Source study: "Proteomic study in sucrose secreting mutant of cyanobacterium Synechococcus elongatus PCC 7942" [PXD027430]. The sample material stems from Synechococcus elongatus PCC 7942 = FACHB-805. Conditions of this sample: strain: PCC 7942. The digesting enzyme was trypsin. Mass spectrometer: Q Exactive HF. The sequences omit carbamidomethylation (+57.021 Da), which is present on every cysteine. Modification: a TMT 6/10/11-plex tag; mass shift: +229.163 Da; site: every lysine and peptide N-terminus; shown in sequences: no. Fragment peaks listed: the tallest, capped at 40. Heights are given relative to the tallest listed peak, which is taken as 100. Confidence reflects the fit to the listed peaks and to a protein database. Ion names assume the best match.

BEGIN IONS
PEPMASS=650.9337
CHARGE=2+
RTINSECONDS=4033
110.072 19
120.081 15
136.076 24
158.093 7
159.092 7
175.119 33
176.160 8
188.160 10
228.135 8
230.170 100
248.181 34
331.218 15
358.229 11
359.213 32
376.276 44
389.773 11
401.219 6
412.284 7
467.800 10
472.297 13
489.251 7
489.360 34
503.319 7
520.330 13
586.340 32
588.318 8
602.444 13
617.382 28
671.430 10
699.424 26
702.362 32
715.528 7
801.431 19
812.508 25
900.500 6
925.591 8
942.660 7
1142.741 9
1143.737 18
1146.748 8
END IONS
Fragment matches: 376.276 (y1+ +K); 489.360 (y2+ +L); 602.444 (y3+ +I); 715.528 (y4+ +L); 942.660 (y6+ +LN); 359.213 (b1+ +E); 472.297 (b2+ +L); 586.340 (b3+ +N); 699.424 (b4+ +L); 812.508 (b5+ +I); 925.591 (b6+ +L); 331.218 (a1+); 671.430 (a4+); 230.170 (tag ion)
ID: ELNLILK
Chance of being right: 0.99
Modified residues: only the fixed ones
Chemical formula: C55[13C]8H111N11[15N]2O15
Theoretical neutral mass: 1299.8532 Da
Error: -0.2 ppm
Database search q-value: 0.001
Residues whose order the peaks leave open: none
Likely also present: DSGVNVVVGLYPGSK, 3+, precursor 650.38. Ions: 489.251 (b3+); 520.330 (y3+); 588.318 (b4+); 617.382 (y4+); 702.362 (b5+); 801.431 (b6+); 900.500 (b7+)